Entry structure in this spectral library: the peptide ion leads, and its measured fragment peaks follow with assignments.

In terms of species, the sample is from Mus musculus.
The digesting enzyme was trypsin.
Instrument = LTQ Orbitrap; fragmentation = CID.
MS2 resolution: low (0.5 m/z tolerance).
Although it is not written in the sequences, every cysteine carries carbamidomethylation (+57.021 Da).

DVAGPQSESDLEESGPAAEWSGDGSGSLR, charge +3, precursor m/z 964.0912
576.38	6	y6+
658.48	15	?
695.58	6	y14++
724.23	4	?
748.49	17	y8+
749.48	4	y8+ isotope
767.65	4	?
786.63	5	?
802.32	5	?
832.37	7	?
835.56	16	y9+ or b17++
836.58	6	?
859.97	5	?
863.78	5	?
871.30	9	b18++ or b9+
881.41	9	?
886.89	5	?
887.63	6	?
896.97	10	?
903.84	13	?
911.05	6	?
912.50	100	?
913.65	8	?
914.63	6	?
921.61	6	?
928.59	7	?
929.71	11	?
932.60	9	?
933.45	8	?
935.58	5	b19++
936.55	8	?
937.87	40	?
938.75	7	?
940.71	4	?
943.48	12	?
945.76	6	?
946.54	7	?
947.25	8	?
949.72	7	?
952.56	22	?
954.82	4	?
979.71	5	?
986.57	5	b10+
1011.47	4	?
1015.57	4	?
1021.63	13	y10+
1028.83	11	b20++
1061.74	5	?
1072.19	11	b21++
1099.39	9	b11+
1100.58	6	?
1146.17	10	?
1150.70	10	y11+
1162.11	10	y23++
1175.57	9	?
1221.67	5	y12+
1228.65	9	b12+
1229.53	7	b12+ isotope
1259.70	5	?
1271.71	6	?
1274.81	5	?
1349.97	6	?
1357.66	4	b13+
1358.57	4	b13+ isotope
Match confidence: very high